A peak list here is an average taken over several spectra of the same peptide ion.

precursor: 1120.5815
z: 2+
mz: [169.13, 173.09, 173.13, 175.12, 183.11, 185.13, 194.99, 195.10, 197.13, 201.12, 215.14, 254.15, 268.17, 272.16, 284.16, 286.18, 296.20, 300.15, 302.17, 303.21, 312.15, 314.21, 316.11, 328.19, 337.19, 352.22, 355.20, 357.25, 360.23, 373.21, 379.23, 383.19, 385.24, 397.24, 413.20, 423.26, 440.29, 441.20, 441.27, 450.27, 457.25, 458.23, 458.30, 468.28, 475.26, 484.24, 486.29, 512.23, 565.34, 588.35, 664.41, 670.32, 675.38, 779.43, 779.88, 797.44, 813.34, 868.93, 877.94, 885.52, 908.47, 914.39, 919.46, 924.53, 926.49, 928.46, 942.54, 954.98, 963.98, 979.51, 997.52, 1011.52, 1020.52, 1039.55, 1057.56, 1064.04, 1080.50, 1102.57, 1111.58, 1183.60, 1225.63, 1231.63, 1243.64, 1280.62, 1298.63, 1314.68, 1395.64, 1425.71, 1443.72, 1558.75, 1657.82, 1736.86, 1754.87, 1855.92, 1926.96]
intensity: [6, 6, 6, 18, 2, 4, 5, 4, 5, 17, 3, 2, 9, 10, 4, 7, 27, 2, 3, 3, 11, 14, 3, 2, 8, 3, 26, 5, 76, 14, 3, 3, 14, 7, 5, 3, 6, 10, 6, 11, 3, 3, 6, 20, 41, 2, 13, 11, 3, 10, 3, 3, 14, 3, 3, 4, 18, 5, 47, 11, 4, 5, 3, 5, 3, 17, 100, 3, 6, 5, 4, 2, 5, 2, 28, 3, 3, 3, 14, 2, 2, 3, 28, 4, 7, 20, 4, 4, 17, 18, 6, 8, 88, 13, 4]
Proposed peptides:
- LSLATPVDEAWDGPLSLN[+0.9840]GKR, probability 99%
Formula: C99H158N26O33
Backbone bonds with an ion: 19 of 20
Residues the ladder does not order: P14-L15
Fragment ions: 175.12 y1, 303.21 y2, 360.23 y3, 475.26 y4, 588.35 y5, 675.38 y6, 885.52 y8, 942.54 y9, 1057.56 y10, 1243.64 y11, 1314.68 y12, 1443.72 y13, 1558.75 y14, 779.88 y14 2+, 1657.82 y15, 1754.87 y16, 877.94 y16 2+, 1855.92 y17, 928.46 y17 2+, 1926.96 y18, 963.98 y18 2+, 1020.52 y19 2+, 1064.04 y20 2+, 201.12 b2, 314.21 b3, 385.24 b4, 486.29 b5, 797.44 b8, 926.49 b9, 997.52 b10, 1183.60 b11, 1298.63 b12, 457.25 y4-H2O, 458.23 y4-NH3, 924.53 y9-H2O, 1039.55 y10-H2O, 1225.63 y11-H2O, 1425.71 y13-H2O, 1736.86 y16-H2O, 868.93 y16-H2O 2+, 919.46 y17-H2O 2+, 954.98 y18-H2O 2+, 1011.52 y19-H2O 2+, 183.11 b2-H2O, 296.20 b3-H2O, 468.28 b5-H2O, 565.34 b6-H2O, 664.41 b7-H2O, 779.43 b8-H2O, 908.47 b9-H2O, 979.51 b10-H2O, 1280.62 b12-H2O, 173.13 a2, 357.25 a4, 458.30 a5, 1111.58 precursor-H2O 2+, 169.13 int(PV-CO), 173.09 int(AT), 185.13 int(LA), 197.13 int(PV), 254.15 int(SLA-H2O), 268.17 int(GPL), 272.16 int(SLA), 286.18 int(LAT), 312.15 int(PVD), 316.11 int(DEA), 355.20 int(GPLS), 373.21 int(SLAT), 383.19 int(DGPL), 413.20 int(TPVD), 441.20 int(PVDE), 512.23 int(PVDEA)

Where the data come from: Species sampled: Escherichia coli. The method of fragmentation was HCD.